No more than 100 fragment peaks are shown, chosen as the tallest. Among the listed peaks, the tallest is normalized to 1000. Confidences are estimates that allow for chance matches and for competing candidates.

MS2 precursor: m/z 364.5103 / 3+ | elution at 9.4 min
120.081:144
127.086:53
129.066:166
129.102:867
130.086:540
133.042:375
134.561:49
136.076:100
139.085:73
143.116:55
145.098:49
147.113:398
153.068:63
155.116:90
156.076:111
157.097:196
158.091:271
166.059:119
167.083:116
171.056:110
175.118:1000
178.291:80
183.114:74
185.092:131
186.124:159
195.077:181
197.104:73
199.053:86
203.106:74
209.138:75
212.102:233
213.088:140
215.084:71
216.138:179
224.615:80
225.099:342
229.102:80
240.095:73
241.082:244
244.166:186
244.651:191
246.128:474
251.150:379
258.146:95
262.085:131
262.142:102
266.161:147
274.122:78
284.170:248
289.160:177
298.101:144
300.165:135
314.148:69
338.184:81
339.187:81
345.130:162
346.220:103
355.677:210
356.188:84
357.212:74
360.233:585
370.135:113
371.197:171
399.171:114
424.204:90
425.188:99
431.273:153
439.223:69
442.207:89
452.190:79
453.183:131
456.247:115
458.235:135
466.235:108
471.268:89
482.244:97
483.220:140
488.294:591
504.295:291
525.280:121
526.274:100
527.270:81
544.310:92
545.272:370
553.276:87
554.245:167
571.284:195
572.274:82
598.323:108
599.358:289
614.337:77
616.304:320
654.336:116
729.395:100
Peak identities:
| m/z | ion |
|---|---|
| 147.113 | y(1) +K |
| 284.170 | y(2) +H |
| 371.197 | y(3) +S |
| 458.235 | y(4) +S |
| 545.272 | y(5) +S |
| 616.304 | y(6) +A |
| 729.395 | y(7) +L |
| 203.106 | b(2) +TT |
| 129.102 | y(1)-H2O |
| 130.086 | y(1)-NH3 |
| 266.161 | y(2)-H2O |
| 356.188 | y(7)-H2O^2+ |
| 185.092 | b(2)-H2O |
| 133.042 | imm(C(cam)) |
Possible peptides:
1. TTC[+57.0215]LASSSHK (prob. 99%)
Modifications: carbamidomethylation on C3; Chemical formula: C43H74N14O17S; Theoretical neutral mass: 1090.5077 Da; Error: +1.2 ppm; Intensity explained: 24%; Backbone bonds with an ion: 8 of 9; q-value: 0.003; Neutral mass: 1090.509 Da

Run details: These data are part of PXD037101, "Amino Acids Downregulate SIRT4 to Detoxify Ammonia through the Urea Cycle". Species of origin: Mus musculus. Recorded for this sample: material: liver; extract: carbamyl-lysine peptide immunoenrichment. Protease for the digest: trypsin. Fragmentation: HCD; instrument: Orbitrap Fusion Lumos.